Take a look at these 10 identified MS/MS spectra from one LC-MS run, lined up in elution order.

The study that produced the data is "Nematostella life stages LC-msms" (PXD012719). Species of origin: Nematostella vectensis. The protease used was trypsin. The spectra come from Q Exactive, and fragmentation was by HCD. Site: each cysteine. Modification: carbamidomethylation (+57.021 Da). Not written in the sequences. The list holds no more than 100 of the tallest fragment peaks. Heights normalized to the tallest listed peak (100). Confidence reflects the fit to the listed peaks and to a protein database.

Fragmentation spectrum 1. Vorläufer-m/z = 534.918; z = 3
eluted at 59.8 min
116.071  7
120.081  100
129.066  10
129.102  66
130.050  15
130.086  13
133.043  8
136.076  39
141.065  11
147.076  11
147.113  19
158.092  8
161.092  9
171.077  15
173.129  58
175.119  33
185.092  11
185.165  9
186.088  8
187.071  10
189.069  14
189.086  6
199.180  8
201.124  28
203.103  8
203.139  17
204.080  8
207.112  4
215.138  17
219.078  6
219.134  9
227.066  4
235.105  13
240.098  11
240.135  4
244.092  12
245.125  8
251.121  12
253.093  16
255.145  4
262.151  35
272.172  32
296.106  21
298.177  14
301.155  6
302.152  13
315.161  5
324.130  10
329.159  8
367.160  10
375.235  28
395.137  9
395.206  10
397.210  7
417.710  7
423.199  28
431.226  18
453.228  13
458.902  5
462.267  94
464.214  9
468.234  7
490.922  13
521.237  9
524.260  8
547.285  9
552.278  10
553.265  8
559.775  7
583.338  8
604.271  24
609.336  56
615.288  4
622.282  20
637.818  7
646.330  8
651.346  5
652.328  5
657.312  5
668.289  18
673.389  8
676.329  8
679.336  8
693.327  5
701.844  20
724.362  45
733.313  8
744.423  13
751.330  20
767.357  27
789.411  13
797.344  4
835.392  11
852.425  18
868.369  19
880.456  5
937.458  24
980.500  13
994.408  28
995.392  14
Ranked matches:
1) KGDYGTEQDFSLSR (99%)
Elemental formula: C68H103N19O26; Bonds covered: 10 of 13
Fragment matches: F immonium at 120.081; Y immonium at 136.076; y_1-NH3 at 158.092; y_1 at 175.119; y_2-NH3 at 245.125; y_2 at 262.151; b_7-H2O 2+ at 367.160; y_3 at 375.235; y_7-H2O 2+ at 417.710; y_4 at 462.267; b_4 at 464.214; b_5 at 521.237; b_6-H2O at 604.271; y_5 at 609.336; b_6 at 622.282; y_6 at 724.362; b_7-H2O at 733.313; b_7 at 751.330; y_7-NH3 at 835.392; y_7 at 852.425; b_9 at 994.408
Further peaks fit a co-eluting peptide: MGIVDNYEK, charge 2, m/z 534.76; its peaks: y_1 at 147.113; b_2 at 189.069; b_3 at 302.152; y_4 at 553.265; y_5 at 668.289; y_6 at 767.357; y_8 at 937.458

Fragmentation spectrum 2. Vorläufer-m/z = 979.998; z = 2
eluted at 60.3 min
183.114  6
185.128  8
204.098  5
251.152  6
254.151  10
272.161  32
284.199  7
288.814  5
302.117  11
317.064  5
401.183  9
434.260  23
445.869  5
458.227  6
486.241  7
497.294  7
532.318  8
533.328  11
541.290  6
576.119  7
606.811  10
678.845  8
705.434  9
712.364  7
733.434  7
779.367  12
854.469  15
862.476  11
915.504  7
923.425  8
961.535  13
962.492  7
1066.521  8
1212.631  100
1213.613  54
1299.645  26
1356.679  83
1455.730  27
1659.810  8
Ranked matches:
1) LASMTVGSPSSSPSHVSLSK (90%)
Elemental formula: C82H139N23O30S; Bonds covered: 9 of 19
Fragment matches: b_2 at 185.128; b_3-H2O at 254.151; b_3 at 272.161; y_4 at 434.260; b_5-H2O at 486.241; y_5 at 533.328; y_12 2+ at 606.811; y_14 2+ at 678.845; y_8 at 854.469; y_12 at 1212.631; y_13 at 1299.645; y_14 at 1356.679; y_15 at 1455.730

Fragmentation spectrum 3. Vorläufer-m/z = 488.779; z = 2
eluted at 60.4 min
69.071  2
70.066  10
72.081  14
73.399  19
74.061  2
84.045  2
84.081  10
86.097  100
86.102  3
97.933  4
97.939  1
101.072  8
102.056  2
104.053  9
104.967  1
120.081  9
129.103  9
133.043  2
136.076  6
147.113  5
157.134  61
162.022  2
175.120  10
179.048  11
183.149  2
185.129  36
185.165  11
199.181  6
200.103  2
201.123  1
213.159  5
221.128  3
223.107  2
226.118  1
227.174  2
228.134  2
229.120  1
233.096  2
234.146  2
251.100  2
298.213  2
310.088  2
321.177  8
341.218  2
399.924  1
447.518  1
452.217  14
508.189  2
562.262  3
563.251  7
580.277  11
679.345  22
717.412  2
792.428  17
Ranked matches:
1) ALIVQMSSK (99%)
Elemental formula: C42H77N11O13S; Bonds covered: 7 of 8
Fragment matches: V immonium at 72.081; Q-NH3 immonium at 84.045; K-NH3 immonium at 84.081; L/I immonium at 86.097; Q immonium at 101.072; M immonium at 104.053; y_1-H2O at 129.103; y_1 at 147.113; a_2 at 157.134; b_2 at 185.129; int. IV-CO at 185.165; int. LI-CO at 199.181; int. IV at 213.159; int. LI at 227.174; int. VQ at 228.134; y_2 at 234.146; b_3 at 298.213; y_3 at 321.177; int. IVQ at 341.218; y_4 at 452.217; y_5-H2O at 562.262; y_5-NH3 at 563.251; y_5 at 580.277; y_6 at 679.345; y_7 at 792.428

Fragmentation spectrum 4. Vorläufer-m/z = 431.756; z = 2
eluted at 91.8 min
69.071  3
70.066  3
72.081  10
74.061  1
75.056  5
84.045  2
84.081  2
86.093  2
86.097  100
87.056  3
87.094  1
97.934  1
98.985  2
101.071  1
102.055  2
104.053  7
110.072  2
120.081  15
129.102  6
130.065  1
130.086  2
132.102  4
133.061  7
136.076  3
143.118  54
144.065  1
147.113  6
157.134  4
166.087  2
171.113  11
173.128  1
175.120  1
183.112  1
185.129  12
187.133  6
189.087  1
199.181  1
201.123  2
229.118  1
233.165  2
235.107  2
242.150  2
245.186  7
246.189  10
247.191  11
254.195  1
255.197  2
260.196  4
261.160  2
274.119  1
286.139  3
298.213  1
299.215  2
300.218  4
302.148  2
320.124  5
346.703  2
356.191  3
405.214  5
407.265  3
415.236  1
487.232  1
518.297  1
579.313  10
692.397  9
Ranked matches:
1) GIIGDFIK (95%)
Elemental formula: C41H67N9O11; Bonds covered: 5 of 7
Fragment matches: K-NH3 immonium at 84.081; L/I immonium at 86.097; F immonium at 120.081; y_1-H2O at 129.102; y_1-NH3 at 130.086; a_2 at 143.118; y_1 at 147.113; b_2 at 171.113; int. FI-CO at 233.165; y_2 at 260.196; int. FI at 261.160; int. IGD at 286.139; int. GDF at 320.124; y_6 2+ at 346.703; y_3 at 407.265; y_5 at 579.313; y_6 at 692.397

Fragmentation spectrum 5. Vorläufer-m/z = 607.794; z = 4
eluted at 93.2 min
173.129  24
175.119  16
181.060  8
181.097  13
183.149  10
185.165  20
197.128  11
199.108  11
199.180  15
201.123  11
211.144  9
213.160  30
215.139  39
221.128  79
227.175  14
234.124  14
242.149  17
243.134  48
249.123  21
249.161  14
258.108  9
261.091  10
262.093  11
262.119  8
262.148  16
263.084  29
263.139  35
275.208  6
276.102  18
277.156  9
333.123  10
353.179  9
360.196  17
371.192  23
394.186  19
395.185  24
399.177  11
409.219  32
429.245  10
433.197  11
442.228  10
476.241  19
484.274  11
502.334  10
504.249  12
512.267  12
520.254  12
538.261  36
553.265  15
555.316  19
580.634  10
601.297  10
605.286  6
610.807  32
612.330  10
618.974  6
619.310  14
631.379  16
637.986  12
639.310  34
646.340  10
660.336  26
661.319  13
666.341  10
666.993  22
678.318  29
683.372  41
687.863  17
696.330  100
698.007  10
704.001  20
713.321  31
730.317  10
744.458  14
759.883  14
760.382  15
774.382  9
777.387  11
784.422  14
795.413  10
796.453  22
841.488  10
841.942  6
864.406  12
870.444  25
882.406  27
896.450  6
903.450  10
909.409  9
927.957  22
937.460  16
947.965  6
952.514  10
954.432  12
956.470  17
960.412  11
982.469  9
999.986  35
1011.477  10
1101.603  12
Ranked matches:
1) TFTDHQETKLPTFWGTEFSR (99%)
Elemental formula: C111H158N28O34; Bonds covered: 12 of 19
Fragment matches: y_1 at 175.119; a_2 at 221.128; b_2 at 249.123; y_2 at 262.148; y_3 at 409.219; y_7-NH3 2+ at 433.197; y_4-H2O at 520.254; y_4 at 538.261; b_10 2+ at 601.297; y_10-H2O 2+ at 605.286; y_5 at 639.310; y_6-H2O at 678.318; y_6 at 696.330; b_6 at 730.317; y_7-H2O at 864.406; y_7 at 882.406; b_8 at 960.412; y_16 2+ at 982.469; y_8-H2O at 1011.477

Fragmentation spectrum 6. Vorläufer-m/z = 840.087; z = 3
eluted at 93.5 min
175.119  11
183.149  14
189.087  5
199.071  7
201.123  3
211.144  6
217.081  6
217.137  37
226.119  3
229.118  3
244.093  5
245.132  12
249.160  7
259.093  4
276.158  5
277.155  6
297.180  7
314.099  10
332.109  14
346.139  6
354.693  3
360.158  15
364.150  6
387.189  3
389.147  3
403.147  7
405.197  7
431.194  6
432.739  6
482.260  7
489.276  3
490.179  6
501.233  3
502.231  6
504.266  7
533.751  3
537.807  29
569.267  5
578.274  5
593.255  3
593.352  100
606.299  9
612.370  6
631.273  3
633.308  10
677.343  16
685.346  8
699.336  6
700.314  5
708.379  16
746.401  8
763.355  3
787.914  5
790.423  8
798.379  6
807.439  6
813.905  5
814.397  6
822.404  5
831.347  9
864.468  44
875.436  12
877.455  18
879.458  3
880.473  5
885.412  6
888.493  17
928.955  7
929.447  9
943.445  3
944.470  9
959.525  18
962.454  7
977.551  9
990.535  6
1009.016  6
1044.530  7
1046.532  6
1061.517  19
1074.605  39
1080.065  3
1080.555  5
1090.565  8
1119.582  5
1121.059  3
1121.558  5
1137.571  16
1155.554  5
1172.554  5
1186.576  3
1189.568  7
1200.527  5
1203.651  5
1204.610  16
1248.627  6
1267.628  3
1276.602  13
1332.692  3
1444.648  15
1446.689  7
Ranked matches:
1) MLDAAEEALKNEEPIGVDPAHLR (90%)
Elemental formula: C108H176N30O37S; Bonds covered: 16 of 22
Fragment matches: y_1 at 175.119; int. PI-CO at 183.149; int. LD-CO at 201.123; int. PI at 211.144; a_2 at 217.137; int. LD at 229.118; int. NE at 244.093; b_2 at 245.132; int. EE at 259.093; y_5 2+ at 297.180; y_6 2+ at 354.693; b_3 at 360.158; b_4 at 431.194; y_8 2+ at 432.739; int. PIGVD at 482.260; y_9 2+ at 489.276; int. KNEE at 501.233; b_5 at 502.231; y_10 2+ at 537.807; y_5 at 593.352; b_6 at 631.273; y_6 at 708.379; y_14 2+ at 787.914; y_7-NH3 at 790.423; y_7 at 807.439; b_8 at 831.347; y_8 at 864.468; y_9 at 977.551; y_18 2+ at 1009.016; y_19 2+ at 1044.530; y_10 at 1074.605; y_20 2+ at 1080.065; y_21 2+ at 1137.571; b_11 at 1186.576; y_11 at 1203.651; y_12 at 1332.692; b_13 at 1444.648

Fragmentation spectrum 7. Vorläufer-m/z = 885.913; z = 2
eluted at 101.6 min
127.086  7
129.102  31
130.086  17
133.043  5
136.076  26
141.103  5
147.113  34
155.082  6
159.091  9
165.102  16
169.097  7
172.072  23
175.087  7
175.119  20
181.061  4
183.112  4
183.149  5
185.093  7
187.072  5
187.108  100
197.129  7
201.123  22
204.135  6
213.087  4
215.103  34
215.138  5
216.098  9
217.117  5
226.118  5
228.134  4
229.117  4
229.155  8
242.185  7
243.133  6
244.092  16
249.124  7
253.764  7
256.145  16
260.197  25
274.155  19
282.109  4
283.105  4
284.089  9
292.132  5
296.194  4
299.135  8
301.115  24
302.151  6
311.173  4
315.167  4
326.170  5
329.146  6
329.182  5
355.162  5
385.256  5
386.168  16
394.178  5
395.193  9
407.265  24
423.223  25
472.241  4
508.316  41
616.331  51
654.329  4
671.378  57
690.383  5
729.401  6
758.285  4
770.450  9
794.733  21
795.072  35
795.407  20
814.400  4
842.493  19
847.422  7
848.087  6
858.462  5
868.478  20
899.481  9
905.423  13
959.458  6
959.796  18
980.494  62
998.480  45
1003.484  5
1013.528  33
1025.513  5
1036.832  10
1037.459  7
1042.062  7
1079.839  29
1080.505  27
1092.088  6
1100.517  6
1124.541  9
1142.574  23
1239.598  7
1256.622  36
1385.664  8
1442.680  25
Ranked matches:
1) DVNGENENEVYTFLK (99%)
Elemental formula: C77H115N19O29; Bonds covered: 13 of 14
Fragment matches: y_1-H2O at 129.102; y_1-NH3 at 130.086; Y immonium at 136.076; y_1 at 147.113; a_2 at 187.108; b_2 at 215.103; y_2-H2O at 242.185; y_2 at 260.197; int. NGE-H2O at 283.105; int. NGE at 301.115; b_3 at 329.146; b_4 at 386.168; y_3 at 407.265; y_4 at 508.316; y_5 at 671.378; b_7 at 758.285; y_6 at 770.450; y_7 at 899.481; y_8 at 1013.528; y_9 at 1142.574; y_10-NH3 at 1239.598; y_10 at 1256.622; y_11 at 1385.664; y_12 at 1442.680

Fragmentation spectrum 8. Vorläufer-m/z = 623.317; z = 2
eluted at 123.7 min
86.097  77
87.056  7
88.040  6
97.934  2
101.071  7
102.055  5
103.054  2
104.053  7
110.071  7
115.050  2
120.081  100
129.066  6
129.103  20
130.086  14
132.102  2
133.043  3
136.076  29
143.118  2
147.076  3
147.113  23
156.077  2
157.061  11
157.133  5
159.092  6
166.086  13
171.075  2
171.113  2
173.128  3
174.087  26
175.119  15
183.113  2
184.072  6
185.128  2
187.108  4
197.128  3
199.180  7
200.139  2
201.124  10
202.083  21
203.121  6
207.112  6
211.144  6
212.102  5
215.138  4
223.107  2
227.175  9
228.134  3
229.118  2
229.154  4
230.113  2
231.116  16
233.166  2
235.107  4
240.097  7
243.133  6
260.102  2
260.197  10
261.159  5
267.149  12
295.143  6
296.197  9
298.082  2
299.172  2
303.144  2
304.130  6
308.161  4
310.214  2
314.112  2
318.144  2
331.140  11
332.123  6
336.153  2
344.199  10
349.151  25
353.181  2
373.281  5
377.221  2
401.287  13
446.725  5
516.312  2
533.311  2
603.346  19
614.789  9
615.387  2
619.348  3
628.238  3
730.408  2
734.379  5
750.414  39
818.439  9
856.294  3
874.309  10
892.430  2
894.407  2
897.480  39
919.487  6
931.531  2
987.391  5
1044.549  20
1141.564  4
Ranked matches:
1) NSFFFSDLLR (99%)
Elemental formula: C59H84N14O16; Bonds covered: 7 of 9
Fragment matches: L/I immonium at 86.097; a_1 at 87.056; D immonium at 88.040; F immonium at 120.081; a_2 at 174.087; y_1 at 175.119; b_2-H2O at 184.072; int. LL-CO at 199.180; int. DL-CO at 201.124; b_2 at 202.083; int. SF-CO at 207.112; int. LL at 227.175; int. DL at 229.118; int. SF at 235.107; int. FF-CO at 267.149; int. FF at 295.143; b_3-H2O at 331.140; b_3-NH3 at 332.123; b_3 at 349.151; y_3 at 401.287; y_4 at 516.312; y_5 at 603.346; y_6 at 750.414; y_7 at 897.480; y_8 at 1044.549

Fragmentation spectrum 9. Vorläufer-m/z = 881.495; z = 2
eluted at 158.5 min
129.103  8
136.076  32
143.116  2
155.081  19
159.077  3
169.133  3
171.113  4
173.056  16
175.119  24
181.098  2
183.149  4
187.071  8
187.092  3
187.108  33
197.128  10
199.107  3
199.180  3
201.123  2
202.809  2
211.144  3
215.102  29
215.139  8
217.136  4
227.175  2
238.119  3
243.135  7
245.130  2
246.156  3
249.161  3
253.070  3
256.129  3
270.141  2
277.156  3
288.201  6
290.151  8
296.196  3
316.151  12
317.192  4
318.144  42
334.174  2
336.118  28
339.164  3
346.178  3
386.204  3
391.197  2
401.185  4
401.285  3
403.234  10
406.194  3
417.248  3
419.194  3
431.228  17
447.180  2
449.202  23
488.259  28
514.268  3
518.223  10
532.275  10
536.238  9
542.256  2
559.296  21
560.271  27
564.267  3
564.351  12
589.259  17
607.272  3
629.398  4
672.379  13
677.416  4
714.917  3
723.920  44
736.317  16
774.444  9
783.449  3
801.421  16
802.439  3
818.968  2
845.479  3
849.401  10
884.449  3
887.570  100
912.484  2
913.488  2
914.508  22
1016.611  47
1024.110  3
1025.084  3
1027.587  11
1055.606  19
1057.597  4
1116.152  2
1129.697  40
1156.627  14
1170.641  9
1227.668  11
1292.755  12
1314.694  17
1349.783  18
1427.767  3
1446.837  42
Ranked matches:
1) DVTPGYLEPLLYLIR (99%)
Elemental formula: C84H132N18O23; Bonds covered: 11 of 14
Fragment matches: Y immonium at 136.076; int. PG at 155.081; int. TP-CO at 171.113; y_1 at 175.119; int. TP-H2O at 181.098; int. PL-CO at 183.149; a_2 at 187.108; int. TP at 199.107; int. LL-CO at 199.180; int. VT at 201.123; int. PL at 211.144; b_2 at 215.102; int. LE-CO at 215.139; int. LL at 227.175; int. TPG-H2O at 238.119; int. LE at 243.135; int. YL-CO at 249.161; int. TPG at 256.129; int. YL at 277.156; y_2 at 288.201; b_3 at 316.151; int. PGY at 318.144; int. GYL at 334.174; y_3 at 401.285; int. YLE at 406.194; int. TPGY at 419.194; int. PGYL at 431.228; int. PGYLE at 560.271; y_4 at 564.351; y_12-H2O 2+ at 714.917; y_12 2+ at 723.920; y_13 2+ at 774.444; y_7 at 887.570; y_8 at 1016.611; y_9 at 1129.697; y_10 at 1292.755; y_11 at 1349.783; y_12 at 1446.837

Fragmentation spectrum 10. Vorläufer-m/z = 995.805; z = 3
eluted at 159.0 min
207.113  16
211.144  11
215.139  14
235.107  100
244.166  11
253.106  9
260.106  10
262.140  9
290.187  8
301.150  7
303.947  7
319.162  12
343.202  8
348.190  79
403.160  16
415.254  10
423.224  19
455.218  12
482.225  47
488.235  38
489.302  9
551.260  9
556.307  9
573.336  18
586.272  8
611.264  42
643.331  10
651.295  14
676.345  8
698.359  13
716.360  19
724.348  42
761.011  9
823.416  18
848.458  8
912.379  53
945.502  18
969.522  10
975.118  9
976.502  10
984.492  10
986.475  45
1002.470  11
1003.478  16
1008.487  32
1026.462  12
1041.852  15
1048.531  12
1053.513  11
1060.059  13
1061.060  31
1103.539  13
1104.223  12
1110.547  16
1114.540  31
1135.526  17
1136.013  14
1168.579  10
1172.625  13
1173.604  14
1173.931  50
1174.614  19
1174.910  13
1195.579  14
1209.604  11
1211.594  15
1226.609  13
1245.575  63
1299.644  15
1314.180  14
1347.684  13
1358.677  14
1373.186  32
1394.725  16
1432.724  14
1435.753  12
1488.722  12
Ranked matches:
1) VTLTWDPPIDDGGMEIMQYVIEYDGK (90%)
Elemental formula: C134H201N29O44S2; Bonds covered: 11 of 25
Fragment matches: y_3-H2O at 301.150; y_3 at 319.162; int. TWD at 403.160; b_4 at 415.254; int. DPPI at 423.224; y_4 at 482.225; y_5 at 611.264; b_6-H2O at 698.359; b_6 at 716.360; y_6 at 724.348; y_7 at 823.416; y_8 at 986.475; y_9 at 1114.540; y_20 2+ at 1135.526; y_10 at 1245.575; y_11 at 1358.677